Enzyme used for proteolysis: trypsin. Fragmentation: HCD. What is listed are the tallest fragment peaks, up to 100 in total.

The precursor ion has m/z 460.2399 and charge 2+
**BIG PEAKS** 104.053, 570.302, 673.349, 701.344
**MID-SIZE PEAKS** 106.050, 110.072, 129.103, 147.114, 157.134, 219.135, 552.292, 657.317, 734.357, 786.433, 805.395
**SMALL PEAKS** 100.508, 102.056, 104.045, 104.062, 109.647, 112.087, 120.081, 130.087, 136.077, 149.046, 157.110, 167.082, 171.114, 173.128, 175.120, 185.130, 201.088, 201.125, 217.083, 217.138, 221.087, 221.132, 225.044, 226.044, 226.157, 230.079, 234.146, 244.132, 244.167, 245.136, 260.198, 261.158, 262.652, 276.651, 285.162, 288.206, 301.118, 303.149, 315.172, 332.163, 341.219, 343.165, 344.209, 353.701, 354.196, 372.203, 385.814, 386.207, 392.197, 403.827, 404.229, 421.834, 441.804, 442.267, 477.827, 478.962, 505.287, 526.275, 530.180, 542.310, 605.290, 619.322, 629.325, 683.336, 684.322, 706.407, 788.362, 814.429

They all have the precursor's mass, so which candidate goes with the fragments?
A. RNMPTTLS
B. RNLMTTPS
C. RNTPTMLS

C
Match counts for b and y ions: 4 for A, 2 for B and 6 for C.

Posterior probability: 0.90
Assignments: 701.34 = b6 | 673.35 = a6 | 570.30 = b5 | 104.05 = Imm-M | 552.29 = b5-H2O | 106.05 = y1 | 786.43 = a7 | 219.14 = y2 | 542.31 = a5 | 814.43 = b7 | 201.13 = y2-H2O | 372.20 = b3 | 276.65 = b5-H2O++ | 683.34 = b6-H2O | 684.32 = b6-NH3 | 344.21 = a3 | 332.16 = y3-H2O | 112.09 = Imm-R-NH3